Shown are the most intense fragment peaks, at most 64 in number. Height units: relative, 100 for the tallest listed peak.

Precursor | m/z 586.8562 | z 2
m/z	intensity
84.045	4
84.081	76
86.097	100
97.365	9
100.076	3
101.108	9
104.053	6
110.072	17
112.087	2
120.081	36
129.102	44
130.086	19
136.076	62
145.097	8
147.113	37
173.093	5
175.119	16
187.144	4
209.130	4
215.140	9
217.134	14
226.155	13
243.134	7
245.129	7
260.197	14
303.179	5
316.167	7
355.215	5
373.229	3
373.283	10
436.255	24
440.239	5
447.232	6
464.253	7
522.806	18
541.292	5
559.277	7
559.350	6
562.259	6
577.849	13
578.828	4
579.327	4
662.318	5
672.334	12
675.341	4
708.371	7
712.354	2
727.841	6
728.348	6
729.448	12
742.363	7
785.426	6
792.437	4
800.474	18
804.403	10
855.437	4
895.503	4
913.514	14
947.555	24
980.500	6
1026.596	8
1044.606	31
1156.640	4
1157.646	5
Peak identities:
84.08  imm. K-NH3
86.10  imm. L/I
101.11  a1
120.08  imm. F
129.10  y1-H2O
130.09  y1-NH3
147.11  y1
209.13  b2-NH3
217.13  int. PF-CO
226.16  b2
245.13  int. PF
260.20  y2
316.17  int. PFA
355.22  b3-H2O
373.23  b3
373.28  y3
522.81  y10 2+
559.35  y5
577.85  precursor-H2O 2+
729.45  y7
895.50  b9-H2O
913.51  b9
947.56  y9
1026.60  b10
1044.61  y10
Plausible peptides:
1. KPFAGLADLLK, probability 0.99
PTMs: none | Elemental formula: C56H93N13O14 | Calculated monoisotopic mass: 1171.6965 Da | Precursor error: +1.2 ppm | Intensity explained: 62% | Backbone bonds with an ion: 8 of 10 | Taxon: Paracoccus denitrificans | Neutral mass: 1171.698 Da

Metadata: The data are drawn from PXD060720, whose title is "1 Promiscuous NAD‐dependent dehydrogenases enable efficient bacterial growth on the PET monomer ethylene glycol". Taxonomy: Paracoccus denitrificans SD1. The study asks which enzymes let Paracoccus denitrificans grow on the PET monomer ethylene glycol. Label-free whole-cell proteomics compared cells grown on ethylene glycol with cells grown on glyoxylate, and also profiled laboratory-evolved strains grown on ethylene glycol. Digest: trypsin. Peptides were fragmented with HCD and the spectra were recorded on Orbitrap Exploris 480.